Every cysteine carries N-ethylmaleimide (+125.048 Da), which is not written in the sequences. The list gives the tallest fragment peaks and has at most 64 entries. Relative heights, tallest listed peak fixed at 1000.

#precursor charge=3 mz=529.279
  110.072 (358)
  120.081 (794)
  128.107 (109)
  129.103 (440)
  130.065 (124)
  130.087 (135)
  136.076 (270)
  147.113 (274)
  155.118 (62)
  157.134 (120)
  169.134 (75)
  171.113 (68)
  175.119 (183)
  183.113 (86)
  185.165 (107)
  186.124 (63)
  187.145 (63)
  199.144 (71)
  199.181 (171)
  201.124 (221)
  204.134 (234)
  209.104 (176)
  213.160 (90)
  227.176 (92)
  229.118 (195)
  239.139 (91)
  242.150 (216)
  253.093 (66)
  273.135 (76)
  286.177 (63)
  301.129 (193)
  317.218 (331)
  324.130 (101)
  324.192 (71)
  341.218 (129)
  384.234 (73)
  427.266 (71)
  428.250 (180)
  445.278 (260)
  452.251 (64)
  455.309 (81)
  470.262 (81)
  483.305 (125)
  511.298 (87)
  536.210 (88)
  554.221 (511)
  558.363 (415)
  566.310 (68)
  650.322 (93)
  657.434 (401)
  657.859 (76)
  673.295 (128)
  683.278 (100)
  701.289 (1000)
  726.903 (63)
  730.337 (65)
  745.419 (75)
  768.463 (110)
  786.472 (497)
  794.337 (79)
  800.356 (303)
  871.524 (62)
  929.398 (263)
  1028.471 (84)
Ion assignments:
110.072 → imm(H)
120.081 → imm(F)
129.103 → y1-H2O
130.087 → y1-NH3
147.113 → y1
171.113 → int(LG)
185.165 → int(VI-CO)
186.124 → y2-H2O
201.124 → int(VE-CO)
204.134 → y2
209.104 → b2
213.160 → int(VI)
229.118 → int(VE)
242.150 → int(IQ)
253.093 → int(HD)
317.218 → y3
324.130 → b3
341.218 → int(VIQ)
427.266 → y4-H2O
428.250 → y4-NH3
445.278 → y4
470.262 → int(EVIQ)
536.210 → b5-H2O
554.221 → b5
558.363 → y5
657.434 → y6
673.295 → a6
683.278 → b6-H2O
701.289 → b6
768.463 → y7-H2O
786.472 → y7
800.356 → b7
929.398 → b8
1028.471 → b9
Potential peptides:
1. AHDTEFVEVIQLGK - 99%
Calculated mass: 1584.8148 Da; Matched intensity: 74%; Backbone bonds with an ion: 11 of 13; Neutral mass: 1584.815 Da; Order not fixed by the main ion series: A1-H2, T4-E5

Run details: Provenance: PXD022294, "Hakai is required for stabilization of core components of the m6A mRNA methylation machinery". Taxonomy: Drosophila melanogaster. Sample conditions: strain: S2R+; material: cells; genotype: control knockdown (lacZ dsRNA). Protease for the digest: trypsin. Spectra were recorded on Q Exactive Plus using HCD fragmentation.